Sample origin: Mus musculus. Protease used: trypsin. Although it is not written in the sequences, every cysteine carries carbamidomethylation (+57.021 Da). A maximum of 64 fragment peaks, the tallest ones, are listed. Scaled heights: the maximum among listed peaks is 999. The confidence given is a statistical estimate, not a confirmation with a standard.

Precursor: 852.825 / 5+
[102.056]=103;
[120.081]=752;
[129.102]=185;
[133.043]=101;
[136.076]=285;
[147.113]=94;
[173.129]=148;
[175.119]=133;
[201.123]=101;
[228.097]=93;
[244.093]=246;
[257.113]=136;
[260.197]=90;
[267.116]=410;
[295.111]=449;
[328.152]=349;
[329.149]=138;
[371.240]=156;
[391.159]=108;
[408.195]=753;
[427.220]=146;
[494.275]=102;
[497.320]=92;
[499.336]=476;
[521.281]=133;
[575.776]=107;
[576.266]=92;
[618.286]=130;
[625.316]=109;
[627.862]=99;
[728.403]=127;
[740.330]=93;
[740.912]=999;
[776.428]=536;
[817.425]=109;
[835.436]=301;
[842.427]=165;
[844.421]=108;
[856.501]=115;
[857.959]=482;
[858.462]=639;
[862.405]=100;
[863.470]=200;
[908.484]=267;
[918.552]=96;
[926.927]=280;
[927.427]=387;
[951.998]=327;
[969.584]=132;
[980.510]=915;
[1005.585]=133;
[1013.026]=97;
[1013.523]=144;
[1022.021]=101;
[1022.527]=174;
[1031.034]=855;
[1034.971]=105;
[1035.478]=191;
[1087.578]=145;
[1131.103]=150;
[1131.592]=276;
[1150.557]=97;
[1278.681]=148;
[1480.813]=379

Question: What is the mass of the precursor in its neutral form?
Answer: Multiplying (m/z − 1.00728) by 5 gives a neutral mass of 4259.089 Da.

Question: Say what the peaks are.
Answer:
  175.119 y1 +R
  371.240 y3 +PV
  499.336 y4 +K
  728.403 y6 +ND
  856.501 y7 +K
  969.584 y8 +L
  627.862 y11²⁺ +GEV
  1480.813 y13 +PE
  740.912 y13²⁺
  494.275 y13³⁺
  776.428 y14²⁺ +A
  857.959 y15²⁺ +Y
  908.484 y16²⁺ +T
  951.998 y17²⁺ +S
  980.510 y18²⁺ +G
  1031.034 y19²⁺ +T
  1087.578 y20²⁺ +I
  1131.103 y21²⁺ +S
  295.111 b2 +M(+15.99)F
  408.195 b3 +I
  521.281 b4 +I
  863.470 b7 +DKV
  575.776 b10²⁺ +DGD
  625.316 b11²⁺ +V
  862.405 b15²⁺
  926.927 b16²⁺ +E
  1022.021 y19-H2O²⁺
  1022.527 y19-NH3²⁺
  740.330 b13-NH3²⁺
  1034.971 b18-H2O²⁺
  267.116 a2
  173.129 int. SL-CO
  201.123 int. SL
  244.093 int. NE
  391.159 int. NEF
  102.056 E immonium
  120.081 F immonium
  133.043 C(cam) immonium
  136.076 Y immonium
  858.462 y15²⁺ iso1
  927.427 b16²⁺ iso1
  1035.478 b18-H2O²⁺ iso1

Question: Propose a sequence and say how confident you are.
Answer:
#1 M(+15.99)FIIDKVDGDVCSLNEFSITGSTYAPEGEVLKNDKPVR | 0.99

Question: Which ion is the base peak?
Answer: You are looking at y13²⁺ at m/z 740.912, which corresponds to the last 13 residues (PEGEVLKNDKPVR), charge 2+.